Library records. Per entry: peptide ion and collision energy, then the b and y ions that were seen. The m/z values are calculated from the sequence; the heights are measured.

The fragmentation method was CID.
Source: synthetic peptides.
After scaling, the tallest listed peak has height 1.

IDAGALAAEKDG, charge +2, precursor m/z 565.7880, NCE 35
191.066[0.08] = y2
229.118[0.17] = b2
300.155[0.09] = b3
319.161[0.18] = y3
357.177[0.03] = b4
416.214[0.04] = y9++
428.214[0.36] = b5
448.204[0.24] = y4
451.733[0.08] = y10++
470.759[0.08] = b10++
509.246[0.05] = y11++
519.241[0.57] = y5
528.272[1.00] = b11++
541.298[0.37] = b6
590.278[0.68] = y6
612.335[0.27] = b7
683.372[0.15] = b8
703.362[0.56] = y7
774.399[0.11] = y8
812.415[0.33] = b9
831.421[0.21] = y9
902.458[0.46] = y10
940.510[0.28] = b10
1017.485[0.10] = y11

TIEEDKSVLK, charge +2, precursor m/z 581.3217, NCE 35
215.139[0.19] = b2
260.197[0.06] = y2
344.182[0.05] = b3
345.213[0.02] = y6++
359.265[0.02] = y3
409.735[0.01] = y7++
446.297[0.13] = y4
473.224[0.03] = b4
474.256[0.64] = y8++
508.269[0.03] = b9++
530.798[0.17] = y9++
574.392[0.17] = y5
588.251[0.03] = b5
689.419[0.18] = y6
716.346[0.03] = b6
803.378[0.02] = b7
818.462[0.29] = y7
902.447[0.07] = b8
947.504[1.00] = y8
1015.531[0.15] = b9

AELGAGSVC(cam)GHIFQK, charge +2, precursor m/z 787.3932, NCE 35
275.171[0.04] = y2
314.171[0.03] = b3
371.193[0.04] = b4
422.240[0.28] = y3
442.230[0.06] = b5
445.221[0.04] = y7++
494.755[0.04] = y8++
499.251[0.06] = b6
520.235[0.03] = b11++
535.324[0.20] = y4
538.271[0.06] = y9++
566.782[0.10] = y10++
576.777[0.03] = b12++
586.283[0.06] = b7
602.301[0.14] = y11++
630.811[0.43] = y12++
650.311[0.02] = b13++
685.352[0.06] = b8
687.353[1.00] = y13++
714.340[0.11] = b14++
729.404[0.31] = y6
751.875[0.12] = y14++
845.382[0.06] = b9
889.435[0.60] = y7
902.404[0.02] = b10
988.503[0.27] = y8
1039.463[0.21] = b11
1075.535[0.25] = y9
1132.557[0.62] = y10
1152.547[0.38] = b12
1203.594[0.11] = y11
1260.615[0.23] = y12
1299.615[0.22] = b13
1373.699[0.04] = y13
1427.674[0.16] = b14